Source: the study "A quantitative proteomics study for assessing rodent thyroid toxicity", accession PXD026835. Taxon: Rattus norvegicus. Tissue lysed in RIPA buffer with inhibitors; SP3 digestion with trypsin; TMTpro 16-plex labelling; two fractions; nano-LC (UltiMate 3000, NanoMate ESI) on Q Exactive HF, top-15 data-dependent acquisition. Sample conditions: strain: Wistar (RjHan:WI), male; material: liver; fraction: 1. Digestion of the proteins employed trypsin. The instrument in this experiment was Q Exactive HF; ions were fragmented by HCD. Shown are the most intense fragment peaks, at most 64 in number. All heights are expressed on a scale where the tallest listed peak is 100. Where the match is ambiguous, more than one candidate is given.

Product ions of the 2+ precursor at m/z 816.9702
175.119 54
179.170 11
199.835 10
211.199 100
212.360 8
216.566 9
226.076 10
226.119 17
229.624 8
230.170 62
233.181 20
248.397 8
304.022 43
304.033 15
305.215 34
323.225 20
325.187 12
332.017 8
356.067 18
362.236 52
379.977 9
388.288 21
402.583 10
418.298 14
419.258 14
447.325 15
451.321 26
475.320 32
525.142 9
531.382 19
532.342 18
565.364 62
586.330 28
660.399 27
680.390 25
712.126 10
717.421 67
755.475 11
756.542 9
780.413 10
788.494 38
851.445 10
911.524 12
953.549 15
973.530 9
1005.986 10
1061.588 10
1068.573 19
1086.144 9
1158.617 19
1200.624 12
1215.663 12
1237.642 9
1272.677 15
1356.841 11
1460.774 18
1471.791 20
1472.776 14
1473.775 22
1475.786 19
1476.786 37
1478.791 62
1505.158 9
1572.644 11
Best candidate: (tmtpro)-GLGQGVHDNK(tmtpro) (prob. 99%)
PTMs: a TMTpro tag on the N-terminus and a TMTpro tag on K10; Precursor mass error: +1.1 ppm; Backbone bonds with an ion: 8 of 9; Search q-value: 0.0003; Observed mass: 1631.926 Da; Order not fixed by the main ion series: V6-H7
Fragment matches: 717.421 b5 | 565.364 y2 | 362.236 b1 | 305.215 whole tag | 475.320 b2 | 660.399 b4 | 451.321 y1 | 680.390 y3 | 1068.573 b8 | 1158.617 y8 | 532.342 b3 | 953.549 b7 | 447.325 a2 | 973.530 y6